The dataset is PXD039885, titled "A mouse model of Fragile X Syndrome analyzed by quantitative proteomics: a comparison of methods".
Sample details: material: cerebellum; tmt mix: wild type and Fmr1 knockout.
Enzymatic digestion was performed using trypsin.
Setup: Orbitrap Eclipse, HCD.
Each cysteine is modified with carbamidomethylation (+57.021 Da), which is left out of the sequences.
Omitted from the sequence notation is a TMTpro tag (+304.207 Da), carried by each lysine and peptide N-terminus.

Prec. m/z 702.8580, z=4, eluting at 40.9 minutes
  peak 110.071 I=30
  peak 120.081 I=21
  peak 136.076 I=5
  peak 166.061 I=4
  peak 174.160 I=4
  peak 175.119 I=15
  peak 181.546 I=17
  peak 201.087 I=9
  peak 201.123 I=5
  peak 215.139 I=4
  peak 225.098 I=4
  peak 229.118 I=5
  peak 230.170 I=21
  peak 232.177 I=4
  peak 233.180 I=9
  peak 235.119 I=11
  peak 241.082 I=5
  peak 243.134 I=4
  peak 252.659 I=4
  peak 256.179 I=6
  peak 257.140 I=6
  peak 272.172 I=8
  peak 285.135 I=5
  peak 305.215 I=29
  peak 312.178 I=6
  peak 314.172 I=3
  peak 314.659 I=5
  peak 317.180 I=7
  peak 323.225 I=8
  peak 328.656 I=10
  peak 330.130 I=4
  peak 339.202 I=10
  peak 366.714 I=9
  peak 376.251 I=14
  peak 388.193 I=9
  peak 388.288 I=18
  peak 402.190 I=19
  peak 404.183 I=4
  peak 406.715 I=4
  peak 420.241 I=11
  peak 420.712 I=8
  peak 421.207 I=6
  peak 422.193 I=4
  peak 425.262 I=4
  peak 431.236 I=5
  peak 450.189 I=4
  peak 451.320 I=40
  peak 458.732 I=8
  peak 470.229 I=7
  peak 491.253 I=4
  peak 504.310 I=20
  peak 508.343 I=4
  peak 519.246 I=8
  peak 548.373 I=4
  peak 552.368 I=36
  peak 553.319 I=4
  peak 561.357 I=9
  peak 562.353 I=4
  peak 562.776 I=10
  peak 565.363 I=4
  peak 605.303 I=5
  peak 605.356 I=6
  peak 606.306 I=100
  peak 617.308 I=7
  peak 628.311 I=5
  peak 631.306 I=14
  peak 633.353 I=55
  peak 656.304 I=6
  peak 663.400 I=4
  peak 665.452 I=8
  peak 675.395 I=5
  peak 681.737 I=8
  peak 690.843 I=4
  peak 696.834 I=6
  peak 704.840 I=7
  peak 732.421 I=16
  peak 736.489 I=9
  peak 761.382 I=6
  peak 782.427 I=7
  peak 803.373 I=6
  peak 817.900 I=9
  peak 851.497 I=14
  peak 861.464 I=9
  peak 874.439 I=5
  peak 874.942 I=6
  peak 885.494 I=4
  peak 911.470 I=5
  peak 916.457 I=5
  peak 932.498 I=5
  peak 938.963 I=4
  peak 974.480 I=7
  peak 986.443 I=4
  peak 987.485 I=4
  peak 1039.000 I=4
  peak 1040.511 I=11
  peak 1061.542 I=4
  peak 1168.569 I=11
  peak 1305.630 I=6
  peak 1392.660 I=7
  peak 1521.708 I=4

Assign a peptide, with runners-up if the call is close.
AQEVEAELLESHQEETQQLHR
Confidence: confident, 99%
Also possible: -

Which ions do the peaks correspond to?
| m/z | ion |
|---|---|
| 633.353 | b3 |
| 110.071 | imm(H) |
| 305.215 | whole tag |
| 504.310 | b2 |
| 732.421 | b4 |
| 175.119 | y1 |
| 376.251 | b1 |
| 1168.569 | y9 |
| 1040.511 | y8 |
| 861.464 | b5 |
| 817.900 | y13++ |
| 782.427 | y6 |
| 1392.660 | y11 |
| 974.480 | y16++ |
| 605.356 | a3 |
| 874.942 | y14++ isotope |
| 696.834 | y11++ |
| 1305.630 | y10 |
| 312.178 | y2 |
| 874.439 | y14++ |
| 911.470 | y7 |
| 932.498 | b6 |
| 938.963 | y15++ |
| 1039.000 | y17++ |
| 553.319 | y4 |
| 425.262 | y3 |
| 330.130 | int(EAE) |
| 1061.542 | b7 |
| 1521.708 | y12 |
| 314.172 | int(AEL) |